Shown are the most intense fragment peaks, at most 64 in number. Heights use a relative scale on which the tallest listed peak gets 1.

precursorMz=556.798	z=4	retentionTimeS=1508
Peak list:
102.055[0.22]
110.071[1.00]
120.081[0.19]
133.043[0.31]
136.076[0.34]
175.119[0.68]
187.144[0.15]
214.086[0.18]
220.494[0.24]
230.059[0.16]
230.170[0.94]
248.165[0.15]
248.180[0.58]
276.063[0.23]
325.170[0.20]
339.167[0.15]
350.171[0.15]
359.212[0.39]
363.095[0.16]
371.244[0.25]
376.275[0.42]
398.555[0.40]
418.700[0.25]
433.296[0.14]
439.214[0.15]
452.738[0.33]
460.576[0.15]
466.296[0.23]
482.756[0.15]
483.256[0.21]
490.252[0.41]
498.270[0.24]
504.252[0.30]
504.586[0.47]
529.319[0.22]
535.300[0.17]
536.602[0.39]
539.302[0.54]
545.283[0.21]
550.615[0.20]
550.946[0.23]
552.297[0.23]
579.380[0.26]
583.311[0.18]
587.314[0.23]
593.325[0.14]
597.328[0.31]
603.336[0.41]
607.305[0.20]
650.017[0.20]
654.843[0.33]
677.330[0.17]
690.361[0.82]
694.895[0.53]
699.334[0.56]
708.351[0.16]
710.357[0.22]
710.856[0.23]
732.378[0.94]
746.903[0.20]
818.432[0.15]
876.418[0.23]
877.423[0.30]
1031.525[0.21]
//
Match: [+229.1629]-EMLEIADK[+229.1629]HC[+57.0215]GGHLR - confident
Modified residues: a TMT 6/10/11-plex tag on the N-terminus, a TMT 6/10/11-plex tag on K8 and carbamidomethylation on C10; Formula: C89[13C]8H160N26[15N]2O27S2; Theoretical neutral mass: 2223.1658 Da; Bonds covered: 11 of 14; From protein: Dissimilatory-type sulfite reductase subunit beta (dsrB, A0A6P1ZKV4); Location: 80-94; Neutral mass: 2223.163 Da; Stretches of unproven order: G11-L14
Labelled peaks:
  110.071 imm. H
  732.378 b4
  230.170 cleaved tag
  690.361 y10(2+)
  175.119 y1
  699.334 y6
  539.302 y5
  694.895 b8(2+)
  603.336 b3
  490.252 b2
  398.555 y8(3+)
  359.212 b1
  654.843 y9(2+)
  133.043 imm. C(cam)
  597.328 y8(2+)
  418.700 y7(2+)
  498.270 y11(3+)
  552.297 prec-18(4+)
  102.055 imm. E
  1031.525 b7
  746.903 y11(2+)
  350.171 y6(2+)
  460.576 y10(3+)

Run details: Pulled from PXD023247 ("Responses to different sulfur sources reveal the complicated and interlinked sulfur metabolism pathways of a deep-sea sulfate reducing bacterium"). Material from Oceanidesulfovibrio marinus was analysed. Digestion: trypsin. The instrument was Q Exactive Plus, and the fragmentation method was HCD.